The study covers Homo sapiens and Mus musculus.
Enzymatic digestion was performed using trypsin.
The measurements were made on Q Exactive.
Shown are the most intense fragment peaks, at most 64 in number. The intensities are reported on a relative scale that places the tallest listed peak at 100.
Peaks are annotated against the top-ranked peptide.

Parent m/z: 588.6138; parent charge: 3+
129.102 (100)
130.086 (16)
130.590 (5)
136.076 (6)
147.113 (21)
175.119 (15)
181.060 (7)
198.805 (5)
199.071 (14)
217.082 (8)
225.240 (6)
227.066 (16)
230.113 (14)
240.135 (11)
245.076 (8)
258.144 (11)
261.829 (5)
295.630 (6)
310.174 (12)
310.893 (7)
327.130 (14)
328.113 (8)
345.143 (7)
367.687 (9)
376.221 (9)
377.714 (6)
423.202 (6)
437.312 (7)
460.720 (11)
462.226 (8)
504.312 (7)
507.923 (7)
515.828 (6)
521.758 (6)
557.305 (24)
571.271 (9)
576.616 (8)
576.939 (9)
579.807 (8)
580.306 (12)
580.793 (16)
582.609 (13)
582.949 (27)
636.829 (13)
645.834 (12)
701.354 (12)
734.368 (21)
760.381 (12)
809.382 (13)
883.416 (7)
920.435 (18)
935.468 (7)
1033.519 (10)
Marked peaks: 129.10 [y1-H2O]; 582.95 [p-NH3^3]; 734.37 [y6]; 147.11 [y1]; 920.44 [y8]; 130.09 [y1-NH3]; 227.07 [b2-H2O]; 327.13 [int(DTQ-H2O)]; 230.11 [int(TQ)]; 636.83 [y11-H2O^2]; 582.61 [p-H2O^3]; 809.38 [y14-NH3^2]; 760.38 [y13^2]; 701.35 [y12-NH3^2]; 310.17 [y5^2]; 645.83 [y11^2]; 258.14 [y2-NH3]; 460.72 [y8^2]; 1033.52 [y9]; 376.22 [y3]; 367.69 [y6^2]; 245.08 [b2]; 217.08 [a2]; 328.11 [b3-H2O]; 883.42 [b8-H2O]; 504.31 [y4]; 345.14 [int(DTQ)]; 423.20 [y7-H2O^2]
Suggested sequence: EDTQEKLGEDDKTQK [99%]
Mass error: -1.4 ppm
Intensity explained: 67%
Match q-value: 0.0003
Protein's organism: Homo sapiens
Observed mass: 1762.820 Da